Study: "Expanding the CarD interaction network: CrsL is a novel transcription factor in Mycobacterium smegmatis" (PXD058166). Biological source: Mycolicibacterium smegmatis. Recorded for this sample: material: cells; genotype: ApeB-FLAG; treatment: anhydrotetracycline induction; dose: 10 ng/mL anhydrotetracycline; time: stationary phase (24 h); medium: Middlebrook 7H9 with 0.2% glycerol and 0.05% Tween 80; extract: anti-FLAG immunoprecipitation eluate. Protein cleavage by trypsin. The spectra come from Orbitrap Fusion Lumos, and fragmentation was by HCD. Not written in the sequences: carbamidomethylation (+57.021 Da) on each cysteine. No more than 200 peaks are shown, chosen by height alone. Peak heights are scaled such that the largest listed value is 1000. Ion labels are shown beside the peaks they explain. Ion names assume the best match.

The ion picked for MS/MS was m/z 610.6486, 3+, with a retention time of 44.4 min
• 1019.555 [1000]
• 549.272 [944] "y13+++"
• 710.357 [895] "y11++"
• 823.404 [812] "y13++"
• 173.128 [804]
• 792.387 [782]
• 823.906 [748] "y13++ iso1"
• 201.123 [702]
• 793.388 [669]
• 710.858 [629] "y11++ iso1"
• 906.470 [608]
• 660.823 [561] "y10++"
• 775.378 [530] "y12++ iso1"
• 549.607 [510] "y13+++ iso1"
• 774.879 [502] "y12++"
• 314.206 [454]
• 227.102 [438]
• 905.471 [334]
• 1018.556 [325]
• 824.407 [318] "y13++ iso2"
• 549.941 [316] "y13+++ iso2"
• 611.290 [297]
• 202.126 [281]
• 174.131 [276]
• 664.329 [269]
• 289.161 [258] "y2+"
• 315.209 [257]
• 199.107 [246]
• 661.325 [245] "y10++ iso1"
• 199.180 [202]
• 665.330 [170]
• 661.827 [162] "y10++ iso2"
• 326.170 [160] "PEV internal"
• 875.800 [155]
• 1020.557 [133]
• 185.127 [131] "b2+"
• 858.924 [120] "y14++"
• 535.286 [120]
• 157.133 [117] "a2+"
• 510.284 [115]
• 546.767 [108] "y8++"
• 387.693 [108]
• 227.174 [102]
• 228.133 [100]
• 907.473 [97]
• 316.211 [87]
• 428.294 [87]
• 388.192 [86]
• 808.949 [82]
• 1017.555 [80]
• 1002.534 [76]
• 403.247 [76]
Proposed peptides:
1. IAPEVVEFWQGRENR 99%
PTMs: none
Explained intensity: 46%